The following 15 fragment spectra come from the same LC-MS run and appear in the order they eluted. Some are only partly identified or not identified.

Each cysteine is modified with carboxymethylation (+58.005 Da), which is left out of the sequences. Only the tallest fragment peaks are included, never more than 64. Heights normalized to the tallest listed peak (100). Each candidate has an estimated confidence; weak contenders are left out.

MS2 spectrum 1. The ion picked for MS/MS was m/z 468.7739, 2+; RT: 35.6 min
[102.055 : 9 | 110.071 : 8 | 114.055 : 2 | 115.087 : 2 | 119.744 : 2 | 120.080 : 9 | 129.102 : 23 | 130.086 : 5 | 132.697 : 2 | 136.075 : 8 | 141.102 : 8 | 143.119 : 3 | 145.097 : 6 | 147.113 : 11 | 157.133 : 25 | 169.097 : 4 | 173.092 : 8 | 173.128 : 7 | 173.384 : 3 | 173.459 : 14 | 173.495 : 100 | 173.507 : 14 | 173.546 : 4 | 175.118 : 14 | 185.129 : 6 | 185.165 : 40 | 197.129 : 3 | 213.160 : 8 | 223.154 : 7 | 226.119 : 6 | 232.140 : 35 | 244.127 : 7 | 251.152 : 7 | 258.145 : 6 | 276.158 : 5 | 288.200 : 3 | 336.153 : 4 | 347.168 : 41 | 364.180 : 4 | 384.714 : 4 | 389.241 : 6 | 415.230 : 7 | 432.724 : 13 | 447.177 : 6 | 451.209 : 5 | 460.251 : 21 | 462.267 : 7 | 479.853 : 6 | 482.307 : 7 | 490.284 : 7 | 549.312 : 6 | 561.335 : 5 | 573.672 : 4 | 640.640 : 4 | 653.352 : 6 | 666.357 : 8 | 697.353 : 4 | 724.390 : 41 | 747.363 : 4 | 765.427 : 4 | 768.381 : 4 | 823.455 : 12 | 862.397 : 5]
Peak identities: 147.113 (y1+ +K); 276.158 (y2+ +E); 389.241 (y3+ +I); 490.284 (y4+ +T); 653.352 (y5+ +Y); 724.390 (y6+ +A); 823.455 (y7+ +V); 213.160 (b2+ +IV); 129.102 (y1-H2O+); 130.086 (y1-NH3+); 258.145 (y2-H2O+); 185.165 (a2+); 102.055 (Imm-E); 136.075 (Imm-Y)
Proposed peptides:
1) IVAYTIEK [99%]
Chemical formula: C44H73N9O13
Monoisotopic mass: 935.5328 Da
Precursor error: +0.5 ppm
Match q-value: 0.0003
Observed mass: 935.533 Da

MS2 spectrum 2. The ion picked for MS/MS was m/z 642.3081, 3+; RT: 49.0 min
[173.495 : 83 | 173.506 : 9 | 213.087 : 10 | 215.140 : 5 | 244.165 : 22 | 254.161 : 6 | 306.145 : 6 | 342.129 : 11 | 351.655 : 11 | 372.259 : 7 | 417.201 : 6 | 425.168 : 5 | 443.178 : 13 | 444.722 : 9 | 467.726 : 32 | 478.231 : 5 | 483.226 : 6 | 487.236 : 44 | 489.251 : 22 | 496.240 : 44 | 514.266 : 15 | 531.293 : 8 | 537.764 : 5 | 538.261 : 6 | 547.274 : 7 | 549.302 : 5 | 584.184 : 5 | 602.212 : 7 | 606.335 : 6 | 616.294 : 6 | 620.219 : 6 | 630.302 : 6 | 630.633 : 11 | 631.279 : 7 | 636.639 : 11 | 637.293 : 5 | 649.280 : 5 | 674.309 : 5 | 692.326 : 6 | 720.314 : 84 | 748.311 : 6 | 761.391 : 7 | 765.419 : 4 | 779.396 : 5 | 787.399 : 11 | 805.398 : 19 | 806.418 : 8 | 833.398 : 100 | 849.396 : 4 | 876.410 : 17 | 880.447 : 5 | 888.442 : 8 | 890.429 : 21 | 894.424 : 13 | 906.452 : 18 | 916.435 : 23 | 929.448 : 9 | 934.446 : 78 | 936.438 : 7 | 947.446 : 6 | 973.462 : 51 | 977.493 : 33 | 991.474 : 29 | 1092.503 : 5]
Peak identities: 630.302 (y10++); 934.446 (y16++); 779.396 (b8+); 916.435 (b9+ +H); 973.462 (b10+ +G); 487.236 (b10++); 888.442 (y7-CH4SO+); 467.726 (y7-H2O++); 761.391 (b8-H2O+); 478.231 (b10-H2O++); 1092.503 (b11-H2O+); 636.639 (precursor-NH3+++)
Proposed peptides:
1) GFLSSSSLHGHM(+15.99)QVHER [60%]
Observed mass: 1923.902 Da

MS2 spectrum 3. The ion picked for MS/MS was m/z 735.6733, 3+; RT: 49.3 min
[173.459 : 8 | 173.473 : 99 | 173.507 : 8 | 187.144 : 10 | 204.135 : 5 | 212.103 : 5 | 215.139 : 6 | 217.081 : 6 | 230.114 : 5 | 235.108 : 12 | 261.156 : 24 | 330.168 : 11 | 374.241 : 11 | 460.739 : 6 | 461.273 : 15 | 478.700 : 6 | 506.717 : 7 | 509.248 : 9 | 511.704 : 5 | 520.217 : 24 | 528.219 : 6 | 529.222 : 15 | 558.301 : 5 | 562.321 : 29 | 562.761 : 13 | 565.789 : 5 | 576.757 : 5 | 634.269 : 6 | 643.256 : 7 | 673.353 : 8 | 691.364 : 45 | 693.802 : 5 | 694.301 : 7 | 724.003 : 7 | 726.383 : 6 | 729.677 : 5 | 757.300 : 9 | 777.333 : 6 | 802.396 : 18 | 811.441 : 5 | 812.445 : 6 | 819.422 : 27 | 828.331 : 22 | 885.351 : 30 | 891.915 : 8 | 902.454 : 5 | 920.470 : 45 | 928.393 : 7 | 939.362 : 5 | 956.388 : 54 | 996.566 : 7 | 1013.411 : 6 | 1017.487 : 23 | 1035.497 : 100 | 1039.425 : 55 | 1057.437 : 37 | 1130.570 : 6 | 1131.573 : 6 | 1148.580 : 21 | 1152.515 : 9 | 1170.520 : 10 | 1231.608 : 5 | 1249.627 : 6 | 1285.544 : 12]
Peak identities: 204.135 (y2+ +GK); 261.156 (y3+ +G); 374.241 (y4+ +L); 461.273 (y5+ +S); 562.321 (y6+ +T); 691.364 (y7+ +E); 819.422 (y8+ +Q); 920.470 (y9+ +T); 460.739 (y9++); 1035.497 (y10+ +D); 1148.580 (y11+ +L); 1249.627 (y12+ +T); 528.219 (b5+); 828.331 (b8+ +DNA); 885.351 (b9+ +G); 956.388 (b10+ +A); 478.700 (b10++); 1057.437 (b11+ +T); 529.222 (b11++); 1170.520 (b12+ +L); 1285.544 (b13+ +D); 693.802 (b14++ +T); 673.353 (y7-H2O+); 802.396 (y8-NH3+); 902.454 (y9-H2O+); 1017.487 (y10-H2O+); 509.248 (y10-H2O++); 1130.570 (y11-H2O+); 565.789 (y11-H2O++); 1231.608 (y12-H2O+); 939.362 (b10-NH3+); 1039.425 (b11-H2O+); 520.217 (b11-H2O++); 1152.515 (b12-H2O+); 576.757 (b12-H2O++); 634.269 (b13-H2O++); 235.108 (a2+); 928.393 (a10+); 729.677 (precursor-H2O+++); 187.144 (TL-CO internal); 212.103 (TQ-H2O internal); 215.139 (TL internal); 217.081 (DT internal); 230.114 (TQ internal); 330.168 (TLD internal); 694.301 (b14++ isotope); 1131.573 (y11-H2O+ isotope)
Proposed peptides:
1) DFGAHDNAGATLDTQETSLGGK [99%]
Chemical formula: C91H141N27O37
Monoisotopic mass: 2203.9982 Da
Precursor error: -0.0 ppm
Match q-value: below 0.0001
Observed mass: 2203.998 Da

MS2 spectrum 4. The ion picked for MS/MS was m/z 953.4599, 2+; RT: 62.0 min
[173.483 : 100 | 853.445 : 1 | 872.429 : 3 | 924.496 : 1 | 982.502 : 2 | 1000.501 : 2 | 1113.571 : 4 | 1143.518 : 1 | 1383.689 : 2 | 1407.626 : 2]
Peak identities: 872.429 (y9+); 1113.571 (y11+ +LQ); 1383.689 (y14+ +GNV)
Proposed peptides:
1) EVYMGNVLQGGEGQAPTR [60%]
Observed mass: 1904.905 Da

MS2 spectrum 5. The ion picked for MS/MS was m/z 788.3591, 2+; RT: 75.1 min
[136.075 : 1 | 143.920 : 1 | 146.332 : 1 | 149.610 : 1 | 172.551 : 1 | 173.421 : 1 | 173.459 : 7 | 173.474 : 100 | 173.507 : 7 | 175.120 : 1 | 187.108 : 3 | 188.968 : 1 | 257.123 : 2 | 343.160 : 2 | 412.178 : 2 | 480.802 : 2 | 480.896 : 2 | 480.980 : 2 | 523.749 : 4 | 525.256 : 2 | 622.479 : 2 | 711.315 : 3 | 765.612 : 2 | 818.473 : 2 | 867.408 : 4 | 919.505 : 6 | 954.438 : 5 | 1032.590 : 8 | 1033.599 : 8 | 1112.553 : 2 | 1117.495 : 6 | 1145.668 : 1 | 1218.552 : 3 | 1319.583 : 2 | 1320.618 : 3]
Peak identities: 175.120 (y1+ +R); 711.315 (y5+); 867.408 (y7+ +GV); 954.438 (y8+ +S); 1117.495 (y9+ +Y); 1218.552 (y10+ +T); 1319.583 (y11+ +T); 257.123 (b3+ +AGQ); 136.075 (Imm-Y)
Proposed peptides:
1) AGQTTYSGVIDCFR [90%]
Chemical formula: C67H102N18O24S
Monoisotopic mass: 1574.7035 Da
Precursor error: +0.1 ppm
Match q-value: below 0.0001
Observed mass: 1574.704 Da

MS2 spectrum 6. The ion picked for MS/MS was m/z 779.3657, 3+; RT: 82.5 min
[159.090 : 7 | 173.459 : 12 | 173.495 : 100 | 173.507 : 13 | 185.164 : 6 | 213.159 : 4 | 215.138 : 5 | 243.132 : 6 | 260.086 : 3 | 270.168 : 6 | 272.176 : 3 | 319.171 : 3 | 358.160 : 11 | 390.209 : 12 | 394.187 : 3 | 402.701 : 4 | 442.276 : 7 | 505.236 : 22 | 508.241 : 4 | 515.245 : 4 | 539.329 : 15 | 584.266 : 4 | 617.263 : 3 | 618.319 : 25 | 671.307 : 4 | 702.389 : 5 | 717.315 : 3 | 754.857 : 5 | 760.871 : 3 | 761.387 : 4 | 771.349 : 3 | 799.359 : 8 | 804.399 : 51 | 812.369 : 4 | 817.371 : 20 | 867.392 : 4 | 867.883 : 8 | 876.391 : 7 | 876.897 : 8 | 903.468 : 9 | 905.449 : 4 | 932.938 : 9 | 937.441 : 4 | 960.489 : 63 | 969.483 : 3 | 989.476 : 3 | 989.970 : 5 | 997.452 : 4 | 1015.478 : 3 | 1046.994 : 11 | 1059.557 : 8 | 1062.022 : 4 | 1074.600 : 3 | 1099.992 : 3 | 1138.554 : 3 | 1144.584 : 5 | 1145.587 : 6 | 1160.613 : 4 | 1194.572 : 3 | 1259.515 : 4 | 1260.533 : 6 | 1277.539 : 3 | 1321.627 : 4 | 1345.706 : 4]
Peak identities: 319.171 (y3+ +GSR); 390.209 (y4+ +A); 505.236 (y5+ +D); 618.319 (y6+ +I); 804.399 (y7+ +W); 402.701 (y7++); 903.468 (y8+ +V); 960.489 (y9+ +G); 1059.557 (y10+ +V); 1160.613 (y11+ +T); 1321.627 (y12+ +C); 515.245 (b5+); 817.371 (b8+ +SSQ); 1015.478 (b10+ +PT); 1277.539 (b12+ +CT); 394.187 (y7-NH3++); 584.266 (b6-H2O+); 671.307 (b7-H2O+); 799.359 (b8-H2O+); 997.452 (b10-H2O+); 1259.515 (b12-H2O+); 617.263 (PTCTVG internal); 159.090 (Imm-W)
Proposed peptides:
1) VASEQSSQPTCTVGVWIDAGSR [99%]
Chemical formula: C97H154N28O37S
Monoisotopic mass: 2335.0750 Da
Precursor error: +0.1 ppm
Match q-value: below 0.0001
Observed mass: 2335.075 Da

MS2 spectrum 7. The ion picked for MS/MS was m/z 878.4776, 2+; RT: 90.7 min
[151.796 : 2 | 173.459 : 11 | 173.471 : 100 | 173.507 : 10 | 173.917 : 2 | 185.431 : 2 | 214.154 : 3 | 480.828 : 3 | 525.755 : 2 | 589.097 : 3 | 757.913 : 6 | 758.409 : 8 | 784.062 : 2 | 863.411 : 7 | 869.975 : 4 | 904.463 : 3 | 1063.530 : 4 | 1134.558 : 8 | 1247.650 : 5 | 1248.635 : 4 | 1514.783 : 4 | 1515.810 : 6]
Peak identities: 863.411 (y8+); 1063.530 (y10+ +SI); 1134.558 (y11+ +A); 1247.650 (y12+ +I); 1514.783 (y15+ +PGI); 757.913 (y15++); 214.154 (a2+); 869.975 (precursor-NH3++); 758.409 (y15++ isotope)
Proposed peptides:
1) QLPGIIASIGDTNSEIK [90%]
Chemical formula: C76H130N20O27
Monoisotopic mass: 1754.9414 Da
Precursor error: -0.4 ppm
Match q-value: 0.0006
Observed mass: 1754.941 Da

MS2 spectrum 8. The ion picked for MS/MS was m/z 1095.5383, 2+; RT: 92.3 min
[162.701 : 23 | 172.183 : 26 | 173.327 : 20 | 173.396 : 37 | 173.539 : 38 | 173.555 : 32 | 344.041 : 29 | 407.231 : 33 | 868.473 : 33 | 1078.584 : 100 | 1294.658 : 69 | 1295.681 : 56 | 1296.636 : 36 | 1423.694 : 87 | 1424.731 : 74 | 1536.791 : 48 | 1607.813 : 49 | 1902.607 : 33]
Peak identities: 407.231 (y3+ +PYK); 1078.584 (y9+); 1294.658 (y11+ +SE); 1423.694 (y12+ +E); 1536.791 (y13+ +L); 1607.813 (y14+ +A)
Proposed peptides:
1) YGQSFALESEPIVAQYPYK [90%]
Chemical formula: C103H148N22O31
Monoisotopic mass: 2189.0681 Da
Precursor error: -2.8 ppm
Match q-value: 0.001
Observed mass: 2189.062 Da

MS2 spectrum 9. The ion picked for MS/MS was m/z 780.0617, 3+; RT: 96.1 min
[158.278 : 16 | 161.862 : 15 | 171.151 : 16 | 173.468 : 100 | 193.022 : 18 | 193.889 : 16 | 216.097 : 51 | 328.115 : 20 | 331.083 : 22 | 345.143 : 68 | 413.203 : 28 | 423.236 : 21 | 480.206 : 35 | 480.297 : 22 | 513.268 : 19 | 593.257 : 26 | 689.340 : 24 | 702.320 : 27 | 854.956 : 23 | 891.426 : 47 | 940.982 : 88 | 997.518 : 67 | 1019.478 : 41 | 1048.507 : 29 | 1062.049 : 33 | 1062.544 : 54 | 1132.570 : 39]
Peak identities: 593.257 (y5+); 891.426 (y8+ +GLQ); 1019.478 (y9+ +Q); 1132.570 (y10+ +L); 854.956 (y16++); 940.982 (y18++ +GD); 997.518 (y19++ +L); 1062.049 (y20++ +E); 216.097 (b2+ +TN); 345.143 (b3+ +E); 328.115 (b3-NH3+); 1062.544 (y20++ isotope)
Proposed peptides:
1) TNELGDAGVHLVLQGLQSPTCK [90%]
Chemical formula: C99H164N28O35S
Monoisotopic mass: 2337.1635 Da
Precursor error: -0.1 ppm
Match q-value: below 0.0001
Observed mass: 2337.163 Da

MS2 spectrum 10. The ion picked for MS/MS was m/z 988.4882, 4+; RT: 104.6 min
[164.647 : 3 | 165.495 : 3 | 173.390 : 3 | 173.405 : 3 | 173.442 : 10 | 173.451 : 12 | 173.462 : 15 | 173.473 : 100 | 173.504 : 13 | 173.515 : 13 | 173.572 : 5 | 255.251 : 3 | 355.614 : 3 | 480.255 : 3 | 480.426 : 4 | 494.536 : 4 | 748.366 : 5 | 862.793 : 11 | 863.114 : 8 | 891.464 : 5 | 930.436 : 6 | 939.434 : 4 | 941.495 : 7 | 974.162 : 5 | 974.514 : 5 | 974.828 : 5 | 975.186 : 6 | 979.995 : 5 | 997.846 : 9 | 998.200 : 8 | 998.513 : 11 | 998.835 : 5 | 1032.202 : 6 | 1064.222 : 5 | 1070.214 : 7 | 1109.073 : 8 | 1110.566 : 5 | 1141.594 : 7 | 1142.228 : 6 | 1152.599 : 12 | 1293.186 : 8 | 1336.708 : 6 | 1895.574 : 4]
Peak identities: 941.495 (y17++); 1109.073 (y20++ +PTH); 1152.599 (y21++ +S); 1293.186 (y24++ +PAI); 1336.708 (y25++ +S); 891.464 (y25+++); 974.162 (y27+++ +TF); 997.846 (y28+++ +A)
Proposed peptides:
1) EVDWSQNTATFSPAISPTHPGEGLVLRPLCTADLNR [60%]
Observed mass: 3949.924 Da

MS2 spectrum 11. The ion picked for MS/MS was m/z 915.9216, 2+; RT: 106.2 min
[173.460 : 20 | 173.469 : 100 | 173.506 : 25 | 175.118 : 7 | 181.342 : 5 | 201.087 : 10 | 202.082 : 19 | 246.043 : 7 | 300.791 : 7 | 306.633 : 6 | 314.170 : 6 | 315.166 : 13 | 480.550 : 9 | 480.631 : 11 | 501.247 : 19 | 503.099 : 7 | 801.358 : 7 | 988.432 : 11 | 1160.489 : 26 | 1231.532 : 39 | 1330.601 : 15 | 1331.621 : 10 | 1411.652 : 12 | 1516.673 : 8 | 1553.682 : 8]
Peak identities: 988.432 (y8+); 1160.489 (y10+ +GD); 1231.532 (y11+ +A); 1330.601 (y12+ +V); 1516.673 (y13+ +W); 202.082 (b2+ +SN); 315.166 (b3+ +I); 501.247 (b4+ +W)
Proposed peptides:
1) SNIWVAGDAACFYDIK [90%]
Chemical formula: C83H119N19O26S
Monoisotopic mass: 1829.8294 Da
Precursor error: -0.4 ppm
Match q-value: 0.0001
Observed mass: 1829.829 Da

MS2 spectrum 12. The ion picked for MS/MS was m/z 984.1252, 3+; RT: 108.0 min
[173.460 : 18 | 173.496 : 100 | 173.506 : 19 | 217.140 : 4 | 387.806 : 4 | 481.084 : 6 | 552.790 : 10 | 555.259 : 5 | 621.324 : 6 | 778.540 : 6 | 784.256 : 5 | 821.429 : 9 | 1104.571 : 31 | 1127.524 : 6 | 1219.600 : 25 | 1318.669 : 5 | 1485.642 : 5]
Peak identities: 621.324 (y6+); 1104.571 (y10+); 552.790 (y10++); 1219.600 (y11+ +D); 1318.669 (y12+ +V); 1127.524 (b12+); 1485.642 (b16+)
Proposed peptides:
1) APGIDSGLDATEAGDDFVDPWTVQTSSAK [90%]
Chemical formula: C127H192N32O49
Monoisotopic mass: 2949.3516 Da
Precursor error: +0.7 ppm
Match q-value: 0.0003
Observed mass: 2949.354 Da

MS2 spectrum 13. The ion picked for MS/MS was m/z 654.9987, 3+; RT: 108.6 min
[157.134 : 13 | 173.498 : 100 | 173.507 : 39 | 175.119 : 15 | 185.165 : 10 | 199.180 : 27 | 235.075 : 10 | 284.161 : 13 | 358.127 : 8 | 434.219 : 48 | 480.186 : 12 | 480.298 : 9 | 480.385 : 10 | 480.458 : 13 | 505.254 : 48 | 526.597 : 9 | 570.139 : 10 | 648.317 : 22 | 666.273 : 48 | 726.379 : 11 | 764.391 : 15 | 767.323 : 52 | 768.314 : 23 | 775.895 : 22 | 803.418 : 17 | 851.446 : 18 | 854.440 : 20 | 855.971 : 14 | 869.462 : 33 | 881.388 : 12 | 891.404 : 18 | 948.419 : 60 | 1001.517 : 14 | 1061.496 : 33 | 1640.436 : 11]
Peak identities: 175.119 (y1+ +R); 648.317 (y4+ +YYF); 891.404 (y6+ +NE); 948.419 (y7+ +G); 1061.496 (y8+ +I); 803.418 (b8+)
Proposed peptides:
1) TSATISELVIGNEYYFR [90%]
Chemical formula: C89H135N21O29
Monoisotopic mass: 1961.9735 Da
Precursor error: +0.4 ppm
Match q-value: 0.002
Observed mass: 1961.974 Da

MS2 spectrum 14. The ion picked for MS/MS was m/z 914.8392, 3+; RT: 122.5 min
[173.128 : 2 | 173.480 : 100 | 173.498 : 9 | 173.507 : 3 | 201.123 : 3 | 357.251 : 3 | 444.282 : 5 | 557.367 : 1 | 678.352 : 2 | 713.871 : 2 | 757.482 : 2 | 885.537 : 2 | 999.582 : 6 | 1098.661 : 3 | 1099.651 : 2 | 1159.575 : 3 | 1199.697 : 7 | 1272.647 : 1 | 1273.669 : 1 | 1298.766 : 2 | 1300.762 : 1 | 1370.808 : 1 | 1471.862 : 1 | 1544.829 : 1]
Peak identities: 357.251 (y3+ +PLK); 444.282 (y4+ +S); 557.367 (y5+ +L); 757.482 (y7+ +SL); 885.537 (y8+ +Q); 999.582 (y9+ +N); 1098.661 (y10+ +V); 1199.697 (y11+ +T); 1298.766 (y12+ +V); 201.123 (b2+ +SL); 1159.575 (b14+); 1272.647 (b15+ +I); 173.128 (a2+)
Proposed peptides:
1) SLVGGYGGPSGLGGITAVTVNQSLLSPLK [90%]
Chemical formula: C122H204N32O39
Monoisotopic mass: 2741.4963 Da
Precursor error: -0.2 ppm
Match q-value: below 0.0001
Observed mass: 2741.496 Da

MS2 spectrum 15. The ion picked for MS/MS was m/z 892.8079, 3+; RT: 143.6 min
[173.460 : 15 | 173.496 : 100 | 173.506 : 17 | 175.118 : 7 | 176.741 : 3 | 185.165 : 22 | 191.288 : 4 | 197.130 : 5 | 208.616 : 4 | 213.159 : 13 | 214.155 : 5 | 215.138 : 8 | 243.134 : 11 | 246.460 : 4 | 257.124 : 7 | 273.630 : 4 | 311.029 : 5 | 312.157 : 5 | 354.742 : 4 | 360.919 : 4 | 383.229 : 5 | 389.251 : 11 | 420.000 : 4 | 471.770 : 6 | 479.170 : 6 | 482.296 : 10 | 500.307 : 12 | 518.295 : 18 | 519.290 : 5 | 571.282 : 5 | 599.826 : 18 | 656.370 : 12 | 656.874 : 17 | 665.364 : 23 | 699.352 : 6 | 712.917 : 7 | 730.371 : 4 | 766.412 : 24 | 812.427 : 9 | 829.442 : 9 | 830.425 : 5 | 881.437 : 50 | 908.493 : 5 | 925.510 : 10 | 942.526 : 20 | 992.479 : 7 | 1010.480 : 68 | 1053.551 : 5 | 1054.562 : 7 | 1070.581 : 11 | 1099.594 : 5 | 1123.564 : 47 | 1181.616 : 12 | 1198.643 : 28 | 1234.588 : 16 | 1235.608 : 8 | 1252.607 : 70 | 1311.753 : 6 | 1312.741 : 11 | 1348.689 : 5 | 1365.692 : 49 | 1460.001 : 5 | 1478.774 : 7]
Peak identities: 175.118 (y1+ +R); 389.251 (y3+ +TL); 518.295 (y4+ +E); 665.364 (y5+ +F); 766.412 (y6+ +T); 881.437 (y7+ +D); 1010.480 (y8+ +E); 1123.564 (y9+ +I); 1252.607 (y10+ +E); 1365.692 (y11+ +I); 1478.774 (y12+ +I); 213.159 (b2+ +VI); 500.307 (b5+ +STV); 829.442 (b8+ +TNN); 942.526 (b9+ +I); 1070.581 (b10+ +Q); 1198.643 (b11+ +Q); 1234.588 (y10-H2O+); 383.229 (b4-H2O+); 482.296 (b5-H2O+); 1053.551 (b10-NH3+); 1181.616 (b11-NH3+); 185.165 (a2+); 197.130 (TL-H2O internal); 215.138 (TL internal); 243.134 (IE internal); 257.124 (QQ internal); 1054.562 (b10-NH3+ isotope)
Proposed peptides:
1) VISTVTNNIQQIIEIEDTFETLR [99%]
Chemical formula: C117H194N30O41
Monoisotopic mass: 2675.4018 Da
Precursor error: +0.0 ppm
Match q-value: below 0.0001
Observed mass: 2675.402 Da

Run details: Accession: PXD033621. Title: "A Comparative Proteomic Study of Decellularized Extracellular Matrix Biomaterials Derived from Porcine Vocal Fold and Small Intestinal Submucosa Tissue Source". Organism of origin: Sus scrofa. Recorded for this sample: material: vocal fold; treatment: native (not decellularized). The proteins underwent trypsin digestion. Run on Orbitrap Fusion.